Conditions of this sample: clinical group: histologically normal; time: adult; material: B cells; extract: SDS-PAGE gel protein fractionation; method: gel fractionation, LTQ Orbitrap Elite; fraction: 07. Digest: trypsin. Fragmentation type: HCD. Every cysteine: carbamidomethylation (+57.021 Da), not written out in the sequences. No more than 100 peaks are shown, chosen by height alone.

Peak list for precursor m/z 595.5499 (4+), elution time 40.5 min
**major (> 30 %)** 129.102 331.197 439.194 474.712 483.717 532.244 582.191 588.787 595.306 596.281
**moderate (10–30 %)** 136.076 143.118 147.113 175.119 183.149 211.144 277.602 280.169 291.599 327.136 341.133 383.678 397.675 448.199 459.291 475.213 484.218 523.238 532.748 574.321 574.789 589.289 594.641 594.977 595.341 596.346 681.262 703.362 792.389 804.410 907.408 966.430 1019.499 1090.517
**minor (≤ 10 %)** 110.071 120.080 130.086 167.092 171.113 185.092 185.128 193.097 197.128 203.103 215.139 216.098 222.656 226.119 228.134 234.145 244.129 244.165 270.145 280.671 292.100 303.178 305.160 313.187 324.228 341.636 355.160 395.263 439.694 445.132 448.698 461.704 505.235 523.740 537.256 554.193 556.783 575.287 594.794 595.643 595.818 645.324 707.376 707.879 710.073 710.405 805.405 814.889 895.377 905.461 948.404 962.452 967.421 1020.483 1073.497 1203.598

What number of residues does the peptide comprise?
Residue count: 21.

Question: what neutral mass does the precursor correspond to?
The expression (m/z − 1.00728) × 4 evaluates to 2378.170 Da.

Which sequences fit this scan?
HCM(+15.99)HVLTAPLLANTTEDKPSK
P(correct): 0.99

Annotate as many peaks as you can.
{"474.712": "b8-H2O^2", "483.717": "b8^2", "532.244": "b9^2", "439.194": "b7-H2O^2", "129.102": "y1-H2O", "588.787": "b10^2", "582.191": "b4", "331.197": "y3", "183.149": "int. PL-CO", "341.133": "b5^2", "475.213": "b8-H2O^2 iso1", "804.410": "y7", "211.144": "int. PL", "484.218": "b8^2 iso1", "459.291": "y4", "589.289": "b10^2 iso1", "448.199": "b7^2", "291.599": "b4^2", "966.430": "b8", "1019.499": "y9", "532.748": "b9^2 iso1", "703.362": "y6", "397.675": "b6^2", "147.113": "y1", "523.238": "b9-H2O^2", "574.321": "y5", "681.262": "b5", "244.129": "int. DK", "439.694": "b7-H2O^2 iso1", "324.228": "int. PLL", "523.740": "b9-H2O^2 iso1", "905.461": "y8", "130.086": "y1-NH3", "110.071": "immonium H", "341.636": "b5^2 iso1", "234.145": "y2", "645.324": "b11^2", "215.139": "int. LT", "270.145": "int. TAP", "216.098": "int. NT", "707.879": "y13^2 iso1", "448.698": "b7^2 iso1", "554.193": "a4", "185.092": "int. PS", "313.187": "y3-H2O", "197.128": "int. LT-H2O", "707.376": "y13^2", "203.103": "int. TT", "185.128": "int. LA", "395.263": "int. APLL", "292.100": "b4^2 iso1", "445.132": "b3", "537.256": "y10-NH3^2"}

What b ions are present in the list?
b3, b4, b5, b6, b7, b8, b9, b10 and b11.

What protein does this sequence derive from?
Serine/threonine-protein phosphatase 4 regulatory subunit 3A (PPP4R3A, Q6IN85), residues 480 to 500.

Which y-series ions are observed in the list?
y1, y2, y3, y4, y5, y6, y7, y8, y9 and y13.

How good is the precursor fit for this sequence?
Compared with the calculated m/z (595.5503), the error amounts to -0.7 ppm.